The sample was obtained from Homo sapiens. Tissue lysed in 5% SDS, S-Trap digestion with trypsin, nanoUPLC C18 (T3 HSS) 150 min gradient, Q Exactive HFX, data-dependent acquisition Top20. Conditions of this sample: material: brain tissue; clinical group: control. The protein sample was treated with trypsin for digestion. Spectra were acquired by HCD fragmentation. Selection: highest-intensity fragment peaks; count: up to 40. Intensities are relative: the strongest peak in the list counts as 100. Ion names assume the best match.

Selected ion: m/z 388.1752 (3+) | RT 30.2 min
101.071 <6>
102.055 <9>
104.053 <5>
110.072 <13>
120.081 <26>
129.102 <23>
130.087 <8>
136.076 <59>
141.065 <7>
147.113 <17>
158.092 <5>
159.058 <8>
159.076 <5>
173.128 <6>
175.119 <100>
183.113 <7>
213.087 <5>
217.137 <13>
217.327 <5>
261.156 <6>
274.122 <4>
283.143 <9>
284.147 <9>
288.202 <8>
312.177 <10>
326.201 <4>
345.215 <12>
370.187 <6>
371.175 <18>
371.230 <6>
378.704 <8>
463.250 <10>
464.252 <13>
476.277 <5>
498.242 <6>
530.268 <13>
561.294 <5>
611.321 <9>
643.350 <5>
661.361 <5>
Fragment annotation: [(102.055, "a1"), (110.072, "imm(H)"), (120.081, "imm(F)"), (158.092, "y1-NH3"), (159.076, "a2"), (175.119, "y1"), (312.177, "y2"), (498.242, "y4")]
Hits:
#1 EGTETFADHR, probability 0.90
Modified residues: none; Chemical formula: C48H71N15O19; Monoisotopic mass: 1161.5051 Da; Mass error: -1.1 ppm; Bond coverage: 3 of 9; Species: Homo sapiens; Precursor neutral mass: 1161.504 Da; Residues whose order the peaks leave open: E1-F6, A7-D8